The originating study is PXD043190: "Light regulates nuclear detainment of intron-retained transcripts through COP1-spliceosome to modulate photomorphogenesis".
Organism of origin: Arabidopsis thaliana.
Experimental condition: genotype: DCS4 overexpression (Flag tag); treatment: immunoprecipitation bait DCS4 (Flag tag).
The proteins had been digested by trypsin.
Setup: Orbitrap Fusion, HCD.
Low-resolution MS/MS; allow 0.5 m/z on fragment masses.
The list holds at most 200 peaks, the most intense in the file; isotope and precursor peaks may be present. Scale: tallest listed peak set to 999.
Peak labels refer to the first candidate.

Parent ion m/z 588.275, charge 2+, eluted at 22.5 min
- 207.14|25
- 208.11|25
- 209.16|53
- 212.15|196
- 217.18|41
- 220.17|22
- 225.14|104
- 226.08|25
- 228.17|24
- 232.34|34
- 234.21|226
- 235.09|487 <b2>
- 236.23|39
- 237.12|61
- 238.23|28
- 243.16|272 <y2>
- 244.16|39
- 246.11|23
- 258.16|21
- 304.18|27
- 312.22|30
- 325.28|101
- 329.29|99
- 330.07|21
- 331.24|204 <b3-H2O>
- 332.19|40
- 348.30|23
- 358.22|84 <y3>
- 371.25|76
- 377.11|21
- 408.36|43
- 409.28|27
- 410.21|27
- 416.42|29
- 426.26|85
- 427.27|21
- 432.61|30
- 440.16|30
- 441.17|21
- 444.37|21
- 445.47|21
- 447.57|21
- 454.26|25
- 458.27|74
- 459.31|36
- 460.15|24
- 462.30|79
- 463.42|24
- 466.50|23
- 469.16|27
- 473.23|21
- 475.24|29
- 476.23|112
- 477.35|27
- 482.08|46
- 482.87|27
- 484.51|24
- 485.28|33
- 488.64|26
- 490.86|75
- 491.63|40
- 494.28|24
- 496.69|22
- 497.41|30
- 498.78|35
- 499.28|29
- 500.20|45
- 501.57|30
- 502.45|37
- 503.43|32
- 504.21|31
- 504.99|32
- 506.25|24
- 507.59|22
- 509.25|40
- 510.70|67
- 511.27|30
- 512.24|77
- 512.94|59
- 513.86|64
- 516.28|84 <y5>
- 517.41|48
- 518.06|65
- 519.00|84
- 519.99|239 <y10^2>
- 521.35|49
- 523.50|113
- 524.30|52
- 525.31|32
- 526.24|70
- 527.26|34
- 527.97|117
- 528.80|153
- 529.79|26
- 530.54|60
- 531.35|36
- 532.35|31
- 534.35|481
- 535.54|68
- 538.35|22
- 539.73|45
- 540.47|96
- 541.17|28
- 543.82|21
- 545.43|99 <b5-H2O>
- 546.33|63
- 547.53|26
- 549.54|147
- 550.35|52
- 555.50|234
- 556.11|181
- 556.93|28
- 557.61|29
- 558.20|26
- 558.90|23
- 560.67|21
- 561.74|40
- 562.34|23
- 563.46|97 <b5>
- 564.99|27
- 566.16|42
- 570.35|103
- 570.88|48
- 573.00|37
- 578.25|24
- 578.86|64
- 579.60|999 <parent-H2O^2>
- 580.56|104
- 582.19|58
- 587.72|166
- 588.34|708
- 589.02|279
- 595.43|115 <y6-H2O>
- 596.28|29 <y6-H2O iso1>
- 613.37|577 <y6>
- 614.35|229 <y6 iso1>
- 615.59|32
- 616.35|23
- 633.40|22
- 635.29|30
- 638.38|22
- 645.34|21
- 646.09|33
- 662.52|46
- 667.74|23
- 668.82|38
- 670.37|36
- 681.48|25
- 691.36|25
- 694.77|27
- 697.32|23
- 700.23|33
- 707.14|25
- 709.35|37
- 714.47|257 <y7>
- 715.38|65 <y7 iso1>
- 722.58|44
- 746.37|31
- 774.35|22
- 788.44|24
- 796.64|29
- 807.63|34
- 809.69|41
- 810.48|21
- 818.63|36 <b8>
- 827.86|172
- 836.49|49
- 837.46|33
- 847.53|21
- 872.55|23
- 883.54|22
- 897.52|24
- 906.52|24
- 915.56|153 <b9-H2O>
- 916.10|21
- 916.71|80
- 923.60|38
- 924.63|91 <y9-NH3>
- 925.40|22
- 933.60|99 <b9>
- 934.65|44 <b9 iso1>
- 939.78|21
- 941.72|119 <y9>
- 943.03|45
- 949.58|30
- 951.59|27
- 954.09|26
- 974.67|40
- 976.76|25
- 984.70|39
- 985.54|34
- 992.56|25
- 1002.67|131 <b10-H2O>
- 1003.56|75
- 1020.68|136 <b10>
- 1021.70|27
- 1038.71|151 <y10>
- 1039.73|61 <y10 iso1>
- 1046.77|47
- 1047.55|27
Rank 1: HPNITPGTDSH [99%]
PTMs: none | Molecular formula: C49H74N16O18 | Monoisotopic mass: 1174.5367 Da | Matched intensity: 34% | Bond coverage: 8 of 10 | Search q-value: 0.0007 | Residues whose order the peaks leave open: N3-I4, G7-T8